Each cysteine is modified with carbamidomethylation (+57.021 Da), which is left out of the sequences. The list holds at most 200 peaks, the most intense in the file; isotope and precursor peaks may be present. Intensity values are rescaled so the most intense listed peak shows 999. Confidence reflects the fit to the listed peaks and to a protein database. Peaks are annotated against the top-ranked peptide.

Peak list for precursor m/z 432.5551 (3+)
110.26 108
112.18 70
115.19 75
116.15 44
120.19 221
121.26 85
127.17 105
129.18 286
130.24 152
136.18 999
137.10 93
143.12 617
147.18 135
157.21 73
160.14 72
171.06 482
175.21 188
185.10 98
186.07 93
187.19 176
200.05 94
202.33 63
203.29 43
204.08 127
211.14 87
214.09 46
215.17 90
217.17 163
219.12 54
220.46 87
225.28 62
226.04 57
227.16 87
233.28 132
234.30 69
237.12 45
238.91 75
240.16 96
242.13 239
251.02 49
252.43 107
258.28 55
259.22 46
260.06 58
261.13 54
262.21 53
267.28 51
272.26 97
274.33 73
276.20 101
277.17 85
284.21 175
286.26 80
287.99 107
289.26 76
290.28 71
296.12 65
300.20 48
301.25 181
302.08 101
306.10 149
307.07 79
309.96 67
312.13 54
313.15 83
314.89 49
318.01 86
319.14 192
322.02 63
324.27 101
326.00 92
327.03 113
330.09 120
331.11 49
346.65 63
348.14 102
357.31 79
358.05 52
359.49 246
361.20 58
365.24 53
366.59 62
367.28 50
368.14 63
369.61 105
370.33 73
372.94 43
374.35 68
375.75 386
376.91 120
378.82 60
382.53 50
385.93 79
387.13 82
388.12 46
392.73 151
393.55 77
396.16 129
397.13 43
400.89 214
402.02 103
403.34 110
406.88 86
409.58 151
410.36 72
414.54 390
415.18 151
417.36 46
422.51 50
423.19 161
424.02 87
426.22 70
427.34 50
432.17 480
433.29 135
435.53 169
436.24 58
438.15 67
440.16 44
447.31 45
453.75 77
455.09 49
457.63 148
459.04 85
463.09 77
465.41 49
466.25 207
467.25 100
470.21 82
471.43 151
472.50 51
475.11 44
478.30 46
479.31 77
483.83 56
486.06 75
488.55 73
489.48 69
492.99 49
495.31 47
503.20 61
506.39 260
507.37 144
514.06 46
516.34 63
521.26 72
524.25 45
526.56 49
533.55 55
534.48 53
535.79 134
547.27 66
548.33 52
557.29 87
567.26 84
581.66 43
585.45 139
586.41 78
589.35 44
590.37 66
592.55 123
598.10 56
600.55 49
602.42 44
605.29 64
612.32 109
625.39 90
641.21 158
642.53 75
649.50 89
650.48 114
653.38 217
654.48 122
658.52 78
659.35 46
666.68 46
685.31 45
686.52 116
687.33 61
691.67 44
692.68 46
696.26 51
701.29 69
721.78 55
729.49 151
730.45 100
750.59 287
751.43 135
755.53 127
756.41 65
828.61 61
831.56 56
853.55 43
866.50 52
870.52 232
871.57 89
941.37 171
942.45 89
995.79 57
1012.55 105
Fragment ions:
147.18 → y1
470.21 → y3
641.21 → y5
870.52 → y7
941.37 → y8
471.43 → y8++
171.06 → b2
426.22 → b5
143.12 → a2
284.21 → y2 or b3
1012.55 → y9 or b10
110.26 → imm. H
871.57 → y7 isotope
942.45 → y8 isotope
First choice: IGLAADNGNWHK
Estimated confidence: 0.99
Close rivals: n/a
Elemental formula: C57H86N18O17
Calculated mass: 1294.6418 Da
Backbone bonds with an ion: 6 of 11
Order not fixed by the main ion series: I1-G2, L3-A4, D6-N7, G8-N9, W10-H11

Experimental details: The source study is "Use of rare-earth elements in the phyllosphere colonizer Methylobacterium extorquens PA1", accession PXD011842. The analysed material came from Methylorubrum extorquens PA1. The proteins had been digested by trypsin. Fragmentation by HCD; spectra measured on Orbitrap Fusion. Fragment masses are of low resolution, good to about 0.5 m/z.